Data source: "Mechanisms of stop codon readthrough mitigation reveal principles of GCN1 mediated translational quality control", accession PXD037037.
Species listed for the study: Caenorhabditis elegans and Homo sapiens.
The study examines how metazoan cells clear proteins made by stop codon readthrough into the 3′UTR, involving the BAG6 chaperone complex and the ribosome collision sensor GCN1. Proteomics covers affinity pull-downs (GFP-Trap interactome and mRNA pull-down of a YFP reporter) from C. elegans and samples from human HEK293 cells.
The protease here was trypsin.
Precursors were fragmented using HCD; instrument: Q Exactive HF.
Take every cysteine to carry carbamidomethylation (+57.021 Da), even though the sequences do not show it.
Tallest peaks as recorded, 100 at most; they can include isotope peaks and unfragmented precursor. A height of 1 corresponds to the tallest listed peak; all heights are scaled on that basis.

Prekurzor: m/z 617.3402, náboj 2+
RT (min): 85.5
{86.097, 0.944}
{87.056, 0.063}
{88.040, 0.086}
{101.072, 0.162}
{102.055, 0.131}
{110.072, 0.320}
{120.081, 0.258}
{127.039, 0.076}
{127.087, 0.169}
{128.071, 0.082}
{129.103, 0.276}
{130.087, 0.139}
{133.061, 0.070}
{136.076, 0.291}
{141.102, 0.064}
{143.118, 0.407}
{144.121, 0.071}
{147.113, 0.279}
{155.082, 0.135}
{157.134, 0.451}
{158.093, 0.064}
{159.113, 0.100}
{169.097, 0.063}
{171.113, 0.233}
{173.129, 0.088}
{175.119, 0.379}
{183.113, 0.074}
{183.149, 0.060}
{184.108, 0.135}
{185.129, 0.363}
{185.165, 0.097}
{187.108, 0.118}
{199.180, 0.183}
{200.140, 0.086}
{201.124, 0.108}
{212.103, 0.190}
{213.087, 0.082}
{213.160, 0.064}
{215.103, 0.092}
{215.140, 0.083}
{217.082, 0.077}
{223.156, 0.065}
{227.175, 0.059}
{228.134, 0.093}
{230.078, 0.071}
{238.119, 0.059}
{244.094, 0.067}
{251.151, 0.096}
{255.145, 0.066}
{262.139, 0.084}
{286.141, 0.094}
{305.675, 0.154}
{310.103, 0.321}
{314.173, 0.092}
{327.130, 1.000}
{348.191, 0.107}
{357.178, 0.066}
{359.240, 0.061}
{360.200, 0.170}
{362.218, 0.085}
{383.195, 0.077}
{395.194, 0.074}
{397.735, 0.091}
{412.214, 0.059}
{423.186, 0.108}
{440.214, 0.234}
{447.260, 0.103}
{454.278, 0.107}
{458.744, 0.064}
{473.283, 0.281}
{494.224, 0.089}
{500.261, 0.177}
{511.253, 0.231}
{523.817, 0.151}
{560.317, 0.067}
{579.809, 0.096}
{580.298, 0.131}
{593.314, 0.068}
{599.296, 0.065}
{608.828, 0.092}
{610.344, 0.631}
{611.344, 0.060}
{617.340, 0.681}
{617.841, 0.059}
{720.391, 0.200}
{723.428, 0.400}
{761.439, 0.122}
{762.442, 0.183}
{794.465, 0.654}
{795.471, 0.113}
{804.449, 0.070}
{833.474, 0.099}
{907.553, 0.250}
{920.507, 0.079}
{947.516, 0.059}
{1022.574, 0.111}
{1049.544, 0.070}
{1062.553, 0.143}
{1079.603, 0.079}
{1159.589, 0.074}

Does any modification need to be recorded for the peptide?
No modifications to list.

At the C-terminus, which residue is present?
Lysine [K].

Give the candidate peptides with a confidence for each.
{"ALESISSVVNSK": "99%"}

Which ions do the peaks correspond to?
m/z 147.11: y1
m/z 348.19: y3
m/z 447.26: y4
m/z 720.39: y7
m/z 833.47: y8
m/z 920.51: y9
m/z 1049.54: y10
m/z 185.13: b2
m/z 314.17: b3
m/z 129.10: y1-18
m/z 130.09: y1-17
m/z 383.20: b4-18
m/z 157.13: a2
m/z 608.83: p-17^2
m/z 617.34: p^2
m/z 86.10: imm. L/I
m/z 87.06: imm. N
m/z 102.06: imm. E
m/z 617.84: p^2 13C

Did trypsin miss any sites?
There are none.

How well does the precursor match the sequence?
Using the theoretical m/z of 617.3379, one obtains an error of +3.7 ppm.

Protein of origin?
Domain of unknown function WSN domain-containing protein (CELE_Y57G7A.6, O76623, Caenorhabditis elegans), residues 418 to 429.